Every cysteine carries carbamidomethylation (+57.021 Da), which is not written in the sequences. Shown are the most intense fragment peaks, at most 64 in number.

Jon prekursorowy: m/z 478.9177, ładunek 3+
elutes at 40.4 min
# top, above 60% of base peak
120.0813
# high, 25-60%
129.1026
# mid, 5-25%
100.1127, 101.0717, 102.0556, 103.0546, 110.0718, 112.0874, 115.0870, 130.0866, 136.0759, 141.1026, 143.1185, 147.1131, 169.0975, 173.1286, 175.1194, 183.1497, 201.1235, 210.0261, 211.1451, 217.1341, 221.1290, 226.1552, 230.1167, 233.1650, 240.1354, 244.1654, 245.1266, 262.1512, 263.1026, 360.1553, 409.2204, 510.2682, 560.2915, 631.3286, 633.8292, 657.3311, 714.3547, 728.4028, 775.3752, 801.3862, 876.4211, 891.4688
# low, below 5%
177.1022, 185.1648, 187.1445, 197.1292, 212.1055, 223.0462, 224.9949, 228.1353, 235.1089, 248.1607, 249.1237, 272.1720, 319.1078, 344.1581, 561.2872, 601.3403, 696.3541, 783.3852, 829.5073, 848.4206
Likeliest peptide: APFDLYQREAPK (99%)
Mods: none | Monoisotopic mass: 1433.7303 Da | Error: +0.7 ppm | Backbone bonds with an ion: 6 of 11 | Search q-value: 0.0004 | Residues whose order the peaks leave open: A1-P2, D4-L5, Q7-A10
Fragment ions: 101.0717 is Q immonium, 102.0556 is E immonium, 112.0874 is R-17 immonium, 120.0813 is F immonium, 129.1026 is y(1)-18, 130.0866 is y(1)-17, 136.0759 is Y immonium, 141.1026 is a(2), 147.1131 is y(1), 169.0975 is b(2), 226.1552 is y(2)-18, 244.1654 is y(2), 360.1553 is int. PFD, 560.2915 is y(9)^2, 633.8292 is y(10)^2, 728.4028 is y(6), 891.4688 is y(7)

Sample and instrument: Protein cleavage by trypsin. The fragmentation method was HCD, and the measurements were made on Q Exactive HF.